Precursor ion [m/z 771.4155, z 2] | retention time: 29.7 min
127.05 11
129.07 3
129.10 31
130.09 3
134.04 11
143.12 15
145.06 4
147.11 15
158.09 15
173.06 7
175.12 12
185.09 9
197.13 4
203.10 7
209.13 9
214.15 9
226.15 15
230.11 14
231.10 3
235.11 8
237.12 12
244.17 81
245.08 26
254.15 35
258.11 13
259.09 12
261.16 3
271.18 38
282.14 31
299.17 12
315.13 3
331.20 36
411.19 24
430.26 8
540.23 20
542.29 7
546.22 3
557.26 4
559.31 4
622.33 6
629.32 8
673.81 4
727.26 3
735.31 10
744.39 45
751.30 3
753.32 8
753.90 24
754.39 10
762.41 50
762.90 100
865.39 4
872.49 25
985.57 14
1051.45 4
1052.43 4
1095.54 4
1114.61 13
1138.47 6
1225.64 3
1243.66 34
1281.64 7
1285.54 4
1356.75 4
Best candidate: (cam)-QIEELKGQEVSPK
Confidence: 30%
Next best: other (70%)
Neutral mass: 1540.816 Da
Marked peaks: 129.10 = y1-H2O+, 130.09 = y1-NH3+, 147.11 = y1+, 158.09 = a1+, 185.09 = internal SP, 226.15 = y2-H2O+, 230.11 = internal QE-CO, 231.10 = internal EE-CO, 244.17 = y2+, 258.11 = internal QE, 259.09 = internal EE, 271.18 = a2+, 282.14 = b2-NH3+, 299.17 = b2+, 315.13 = internal GQE, 331.20 = y3+, 411.19 = b3-NH3+, 430.26 = y4+, 540.23 = b4-NH3+, 557.26 = b4+, 559.31 = y5+, 622.33 = y11++, 744.39 = y7+, 762.41 = p-H2O++, 762.90 = p-NH3++, 872.49 = y8+, 985.57 = y9+, 1095.54 = b9-NH3+, 1114.61 = y10+, 1225.64 = y11-H2O+, 1243.66 = y11+, 1281.64 = b11-NH3+, 1356.75 = y12+

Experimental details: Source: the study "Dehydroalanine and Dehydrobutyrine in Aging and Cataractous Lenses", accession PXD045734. Source organism: Homo sapiens. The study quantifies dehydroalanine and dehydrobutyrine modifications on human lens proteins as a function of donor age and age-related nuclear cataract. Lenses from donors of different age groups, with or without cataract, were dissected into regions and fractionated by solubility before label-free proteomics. Recorded for this sample: material: lens fiber cells; extract: urea-insoluble fraction; lens region: cortex. Digested with trypsin. The spectra come from Q Exactive, and fragmentation was by HCD.